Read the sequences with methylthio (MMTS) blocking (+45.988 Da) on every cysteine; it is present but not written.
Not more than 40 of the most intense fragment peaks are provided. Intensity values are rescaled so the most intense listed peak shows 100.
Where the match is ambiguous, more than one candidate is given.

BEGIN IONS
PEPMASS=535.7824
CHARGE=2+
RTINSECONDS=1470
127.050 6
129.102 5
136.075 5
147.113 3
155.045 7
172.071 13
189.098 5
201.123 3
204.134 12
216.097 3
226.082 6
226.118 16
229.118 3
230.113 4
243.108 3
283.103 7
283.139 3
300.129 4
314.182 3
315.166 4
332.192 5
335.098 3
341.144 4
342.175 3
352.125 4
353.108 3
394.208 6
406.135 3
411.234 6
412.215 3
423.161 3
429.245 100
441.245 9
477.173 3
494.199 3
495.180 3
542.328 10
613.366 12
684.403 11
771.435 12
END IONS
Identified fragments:
129.102,y1-H2O
147.113,y1
155.045,b2-NH3
172.071,b2
204.134,y2
216.097,int(QS)
226.118,int(PQ)
230.113,int(SAA)
243.108,int(NQ)
283.103,b3-NH3
283.139,int(PQG)
300.129,b3
314.182,y3-H2O
315.166,y3-NH3
332.192,y3
411.234,y4-H2O
412.215,y4-NH3
429.245,y4
441.245,y9-H2O++
542.328,y5
613.366,y6
684.403,y7
771.435,y8
Ranking: {"GNQSAAIPQGK": 0.99}
Modifications: none | Calculated mass: 1069.5516 Da | Intensity explained: 79% | Measured neutral mass: 1069.550 Da | Residues whose order the peaks leave open: G1-N2

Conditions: The material is from Marchantia polymorpha. Cleaved with trypsin. Precursors were fragmented using HCD; instrument: Orbitrap Exploris 480.